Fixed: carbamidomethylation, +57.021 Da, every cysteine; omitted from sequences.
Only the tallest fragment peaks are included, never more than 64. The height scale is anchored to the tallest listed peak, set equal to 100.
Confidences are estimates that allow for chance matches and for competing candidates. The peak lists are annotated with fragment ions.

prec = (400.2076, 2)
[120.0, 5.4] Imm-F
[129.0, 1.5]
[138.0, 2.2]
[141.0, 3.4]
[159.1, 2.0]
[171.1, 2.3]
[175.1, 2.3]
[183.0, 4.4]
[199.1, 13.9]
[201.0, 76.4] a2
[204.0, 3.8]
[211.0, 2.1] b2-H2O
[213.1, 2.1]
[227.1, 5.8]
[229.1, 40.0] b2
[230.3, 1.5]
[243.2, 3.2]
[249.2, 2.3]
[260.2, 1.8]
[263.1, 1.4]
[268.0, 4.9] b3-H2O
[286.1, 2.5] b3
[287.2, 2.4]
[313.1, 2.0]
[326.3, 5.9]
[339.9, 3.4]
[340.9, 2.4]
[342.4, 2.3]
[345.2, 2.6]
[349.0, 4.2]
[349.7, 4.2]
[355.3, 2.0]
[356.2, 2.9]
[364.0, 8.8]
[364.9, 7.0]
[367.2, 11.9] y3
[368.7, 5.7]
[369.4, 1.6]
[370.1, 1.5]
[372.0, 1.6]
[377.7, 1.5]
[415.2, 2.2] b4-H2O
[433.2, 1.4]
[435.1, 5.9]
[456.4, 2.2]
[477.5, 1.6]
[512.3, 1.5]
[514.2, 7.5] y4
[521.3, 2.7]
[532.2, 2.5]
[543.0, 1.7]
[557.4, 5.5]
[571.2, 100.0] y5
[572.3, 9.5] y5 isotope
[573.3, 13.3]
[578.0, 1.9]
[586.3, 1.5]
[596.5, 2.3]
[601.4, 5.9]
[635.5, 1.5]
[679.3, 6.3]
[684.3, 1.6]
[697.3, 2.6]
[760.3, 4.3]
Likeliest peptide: DLGFYGK - confident, 99%
Formula: C38H54N8O11; Calculated mass: 798.3912 Da; Precursor error: +11.8 ppm; Share of listed intensity explained: 59%; Cleavages seen: 3 of 6; Protein: Ubiquinol-cytochrome C reductase complex 14kD subunit family protein (CGC20_0885, A0A3S7X8N8); Residues: 91-97; Species: Leishmania donovani; Stretches of unproven order: D1-L2, Y5-K7

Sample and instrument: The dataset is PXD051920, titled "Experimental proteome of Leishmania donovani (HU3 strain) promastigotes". Organism: Leishmania donovani. Sample details: strain: HU3; material: promastigote cells; time: mid-logarithmic growth phase; medium: RPMI with 10% fetal bovine serum and hemin. The digestion used trypsin. The spectra were recorded on LTQ Orbitrap Velos. The fragment scans are low resolution (about ±0.5 m/z).